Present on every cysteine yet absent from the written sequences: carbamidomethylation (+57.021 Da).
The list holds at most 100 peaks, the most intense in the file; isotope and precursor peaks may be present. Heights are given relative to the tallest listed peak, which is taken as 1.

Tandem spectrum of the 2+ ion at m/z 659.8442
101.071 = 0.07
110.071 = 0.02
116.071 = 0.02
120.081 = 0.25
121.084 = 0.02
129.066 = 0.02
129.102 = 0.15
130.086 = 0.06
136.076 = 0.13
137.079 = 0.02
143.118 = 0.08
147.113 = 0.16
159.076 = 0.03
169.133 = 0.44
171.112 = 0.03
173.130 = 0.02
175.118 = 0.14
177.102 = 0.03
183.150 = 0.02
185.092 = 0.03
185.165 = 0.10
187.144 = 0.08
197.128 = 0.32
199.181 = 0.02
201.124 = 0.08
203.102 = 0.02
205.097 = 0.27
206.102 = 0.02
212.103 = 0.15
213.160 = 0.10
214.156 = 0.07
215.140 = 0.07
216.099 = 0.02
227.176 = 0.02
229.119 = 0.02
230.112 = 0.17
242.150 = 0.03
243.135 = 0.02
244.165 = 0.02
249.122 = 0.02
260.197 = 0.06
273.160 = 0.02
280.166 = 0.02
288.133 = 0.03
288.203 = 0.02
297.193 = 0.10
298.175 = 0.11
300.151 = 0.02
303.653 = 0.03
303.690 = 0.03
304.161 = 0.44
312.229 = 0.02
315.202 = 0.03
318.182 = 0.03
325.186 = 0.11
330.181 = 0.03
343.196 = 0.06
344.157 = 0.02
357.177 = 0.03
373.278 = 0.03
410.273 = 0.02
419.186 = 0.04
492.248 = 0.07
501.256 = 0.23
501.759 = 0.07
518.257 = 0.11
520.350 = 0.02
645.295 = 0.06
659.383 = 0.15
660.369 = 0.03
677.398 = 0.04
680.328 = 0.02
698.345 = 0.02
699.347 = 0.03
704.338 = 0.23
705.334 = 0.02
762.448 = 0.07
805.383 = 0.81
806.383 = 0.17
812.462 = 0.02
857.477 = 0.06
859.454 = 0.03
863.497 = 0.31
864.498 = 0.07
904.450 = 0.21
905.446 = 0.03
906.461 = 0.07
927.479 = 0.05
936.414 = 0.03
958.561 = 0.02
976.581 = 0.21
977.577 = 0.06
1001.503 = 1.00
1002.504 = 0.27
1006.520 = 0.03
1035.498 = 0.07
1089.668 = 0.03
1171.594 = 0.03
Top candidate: FGLPVTWVDER - 0.99
PTMs: none; Elemental formula: C62H91N15O17; Calculated monoisotopic mass: 1317.6717 Da; Explained intensity: 60%; Bond coverage: 9 of 10; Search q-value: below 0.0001; Observed mass: 1317.674 Da
What each peak is: 120.08 is Imm-F, 121.08 is Imm-F isotope, 143.12 is int(GL-CO), 169.13 is int(PV-CO), 171.11 is int(GL), 173.13 is int(VT-CO), 175.12 is y1, 177.10 is a2, 197.13 is int(PV), 201.12 is int(VT), 205.10 is b2, 206.10 is b2 isotope, 280.17 is int(PVT-H2O), 288.13 is int(TW), 298.18 is int(PVT), 304.16 is y2, 318.18 is b3, 344.16 is y5-NH3++, 419.19 is y3, 492.25 is y8-H2O++, 501.26 is y8++, 501.76 is y8++ isotope, 518.26 is y4, 698.35 is int(PVTWVD), 704.34 is y5, 805.38 is y6, 806.38 is y6 isotope, 904.45 is y7, 905.45 is y7 isotope, 1001.50 is y8, 1002.50 is y8 isotope

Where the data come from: Sample from Burkholderia sp. H5.7(2011). Two Burkholderia strains isolated from uranium-contaminated soil were grown in microcosms with or without uranyl nitrate to study how they cope with uranium stress. Cell proteomes from treated and untreated cultures at day 1, the time of maximum uranium depletion, were compared by label-free shotgun proteomics alongside genome sequencing. The sample: strain: SRS-46; genome: SAMN08567954; material: cells; treatment: untreated (no uranium); dose: 0 µM uranium; time: 1 day; medium: 4 M medium with 0.04% yeast extract. Digestion: trypsin. Acquisition was done on Q Exactive.